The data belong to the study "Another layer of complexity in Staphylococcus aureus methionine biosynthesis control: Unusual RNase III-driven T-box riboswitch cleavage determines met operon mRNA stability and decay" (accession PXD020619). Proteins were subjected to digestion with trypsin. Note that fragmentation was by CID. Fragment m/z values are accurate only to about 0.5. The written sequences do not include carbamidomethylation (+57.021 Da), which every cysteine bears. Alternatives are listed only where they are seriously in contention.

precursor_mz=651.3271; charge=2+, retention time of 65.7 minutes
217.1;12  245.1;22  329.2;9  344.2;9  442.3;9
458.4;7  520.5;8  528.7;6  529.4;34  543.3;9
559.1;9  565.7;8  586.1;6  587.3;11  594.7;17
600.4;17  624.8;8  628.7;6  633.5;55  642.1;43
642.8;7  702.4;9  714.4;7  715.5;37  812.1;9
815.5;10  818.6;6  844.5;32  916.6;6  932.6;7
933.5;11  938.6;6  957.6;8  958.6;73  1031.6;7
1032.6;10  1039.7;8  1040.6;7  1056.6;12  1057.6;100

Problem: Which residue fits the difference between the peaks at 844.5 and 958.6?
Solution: For a gap of 114.1, the match is asparagine (N), with residue mass 114.0.

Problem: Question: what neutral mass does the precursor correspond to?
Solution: 1300.640 Da. Working: subtract the proton mass 1.00728 from the m/z, then multiply by 2.

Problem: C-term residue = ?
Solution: Lysine [K].

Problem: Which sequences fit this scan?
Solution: {"LMVNEDGTLSSK(+8)": "99%"}

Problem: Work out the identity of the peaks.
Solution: 1057.6 is y10, 958.6 is y9, 642.1 is precursor-H2O(2+), 715.5 is y7, 529.4 is y10(2+), 844.5 is y8, 245.1 is b2, 600.4 is y6, 594.7 is y11(2+), 217.1 is a2, 587.3 is b5, 1032.6 is a10, 344.2 is b3, 329.2 is y3, 702.4 is b6, 442.3 is y4, 543.3 is y5, 520.5 is y10-H2O(2+), 1039.7 is y10-H2O, 458.4 is b4

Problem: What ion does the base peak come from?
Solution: m/z 1057.6 is assigned as y10, that is, the last 10 residues (VNEDGTLSSK), charge 1+.